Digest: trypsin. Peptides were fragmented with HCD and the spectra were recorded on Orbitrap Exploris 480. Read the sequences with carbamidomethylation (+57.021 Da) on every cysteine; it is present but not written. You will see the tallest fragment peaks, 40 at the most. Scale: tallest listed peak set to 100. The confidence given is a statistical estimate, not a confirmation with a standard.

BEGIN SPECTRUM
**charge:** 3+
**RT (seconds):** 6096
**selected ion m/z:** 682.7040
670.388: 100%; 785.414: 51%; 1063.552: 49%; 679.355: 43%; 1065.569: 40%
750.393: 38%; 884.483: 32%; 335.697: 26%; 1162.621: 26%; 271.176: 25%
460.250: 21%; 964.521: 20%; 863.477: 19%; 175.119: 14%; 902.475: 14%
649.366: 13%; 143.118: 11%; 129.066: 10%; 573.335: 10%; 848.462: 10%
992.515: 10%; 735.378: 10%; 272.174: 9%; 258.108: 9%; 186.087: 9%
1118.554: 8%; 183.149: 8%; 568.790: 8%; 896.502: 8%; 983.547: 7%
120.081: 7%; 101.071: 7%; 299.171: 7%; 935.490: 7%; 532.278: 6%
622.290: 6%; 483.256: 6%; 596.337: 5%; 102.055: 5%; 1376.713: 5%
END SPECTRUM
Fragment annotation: a2 (101.07) | E immonium (102.06) | b2 (129.07) | y1 (175.12) | b3 (258.11) | y6 2+ (335.70) | y4 (460.25) | b12 2+ (532.28) | y5 (573.34) | b7 (622.29) | y6 (670.39) | b8 (735.38) | y7 (785.41) | b9 (848.46) | y8 (884.48) | b10 (935.49) | y9 (983.55) | b11 (992.52) | b12 (1063.55) | b13 (1162.62) | b15 (1376.71)
Interpretation: GAEVGAHILSGAVVDPIGIDR [very strong, 99%]
Mods: none; Formula: C89H148N26O29; Calculated mass: 2045.0906 Da; Intensity explained: 59%; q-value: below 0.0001; Measured neutral mass: 2045.090 Da
Probably mixed in: AGGITTLAPYFPR, 2+, precursor 682.37. Ions: b3 (186.09) | b4 (299.17) | y5 (679.36) | y6 (750.39) | y7 (863.48) | y8 (964.52) | y9 (1065.57)